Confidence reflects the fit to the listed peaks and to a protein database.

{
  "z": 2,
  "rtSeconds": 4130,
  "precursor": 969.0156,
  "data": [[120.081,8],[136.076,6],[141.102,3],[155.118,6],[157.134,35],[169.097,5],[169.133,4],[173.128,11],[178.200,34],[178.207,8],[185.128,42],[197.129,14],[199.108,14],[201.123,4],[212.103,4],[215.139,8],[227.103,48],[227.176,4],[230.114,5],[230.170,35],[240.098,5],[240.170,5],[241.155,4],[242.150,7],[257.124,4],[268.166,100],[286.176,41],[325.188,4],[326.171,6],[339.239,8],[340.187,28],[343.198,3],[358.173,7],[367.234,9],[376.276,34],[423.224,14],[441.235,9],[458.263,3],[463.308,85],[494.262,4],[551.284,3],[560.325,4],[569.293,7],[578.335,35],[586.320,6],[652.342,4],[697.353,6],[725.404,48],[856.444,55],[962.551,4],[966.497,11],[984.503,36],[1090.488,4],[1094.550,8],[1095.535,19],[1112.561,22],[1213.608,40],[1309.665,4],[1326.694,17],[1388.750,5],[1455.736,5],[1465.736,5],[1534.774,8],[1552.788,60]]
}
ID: ALTVPELTQQM[Oxidation]FDAK[TMT6plex] (very strong, 99%)
Calculated monoisotopic mass: 1936.0179 Da
Bond coverage: 10 of 14
Residues whose order the peaks leave open: A1-L2, M11-A14
Peak labels:
- y1, 376.28
- y5, 856.44
- y6, 984.50
- y7, 1112.56
- y8, 1213.61
- y9, 1326.69
- y10, 1455.74
- y11, 1552.79
- b2, 185.13
- b3, 286.18
- y6-H2O, 966.50
- y7-H2O, 1094.55
- y7-NH3, 1095.54
- y9-NH3, 1309.67
- y11-H2O, 1534.77
- b3-H2O, 268.17
- b4-H2O, 367.23
- a2, 157.13
- int VP-CO, 169.13
- int TV-CO, 173.13
- int VP, 197.13
- int PE-CO, 199.11
- int TV, 201.12
- int TQ-H2O, 212.10
- int LT, 215.14
- int PE, 227.10
- int TQ, 230.11
- int QQ, 257.12
- int LTQ-H2O, 325.19
- int VPE, 326.17
- int PEL, 340.19
- int LTQ, 343.20
- int TQQ, 358.17
- int PELT, 441.24
- int PELTQ, 569.29
- int PELTQQ, 697.35
- F immonium, 120.08
- cleaved tag, 230.17

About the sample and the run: Sample species: Mus musculus. Recorded for this sample: run type: fraction series; material: liver; genotype: Hlcs floxed; time: 24 h fasted; tmt mix: eGFP-injected control and iCre-injected Hlcs liver knockout; fraction: 3. The digest was prepared with trypsin. MS/MS on Orbitrap Fusion Lumos, fragmentation by HCD.